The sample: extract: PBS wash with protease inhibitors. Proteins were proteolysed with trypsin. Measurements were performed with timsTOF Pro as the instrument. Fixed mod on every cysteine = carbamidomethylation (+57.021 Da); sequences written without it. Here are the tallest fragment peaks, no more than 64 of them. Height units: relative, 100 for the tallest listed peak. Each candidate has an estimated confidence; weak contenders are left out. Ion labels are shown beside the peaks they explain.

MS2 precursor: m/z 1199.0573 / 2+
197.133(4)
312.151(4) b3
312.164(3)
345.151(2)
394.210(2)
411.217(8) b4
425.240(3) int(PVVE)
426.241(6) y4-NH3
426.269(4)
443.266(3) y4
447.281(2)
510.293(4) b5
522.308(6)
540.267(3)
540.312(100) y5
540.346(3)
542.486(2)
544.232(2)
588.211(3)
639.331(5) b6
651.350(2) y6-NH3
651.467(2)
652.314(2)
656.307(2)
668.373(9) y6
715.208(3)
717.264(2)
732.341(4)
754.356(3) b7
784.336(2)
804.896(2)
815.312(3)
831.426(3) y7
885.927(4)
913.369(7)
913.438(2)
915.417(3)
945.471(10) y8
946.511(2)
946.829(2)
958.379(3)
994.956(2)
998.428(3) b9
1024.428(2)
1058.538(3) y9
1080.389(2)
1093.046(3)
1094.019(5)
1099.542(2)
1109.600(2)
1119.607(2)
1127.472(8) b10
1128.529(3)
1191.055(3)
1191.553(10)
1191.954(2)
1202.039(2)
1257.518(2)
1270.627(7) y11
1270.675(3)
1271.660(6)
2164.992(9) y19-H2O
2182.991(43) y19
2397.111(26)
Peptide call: DVPVVEDEDEPDLNYQPPAQK (99%)
Elemental formula: C104H157N25O40 | Monoisotopic mass: 2396.1020 Da | Precursor error: -0.8 ppm | Share of listed intensity explained: 60% | Cleavages seen: 14 of 20 | Neutral mass: 2396.100 Da | Order taken from the database: D1-V2, E8-D9, P11-D12, P18-K21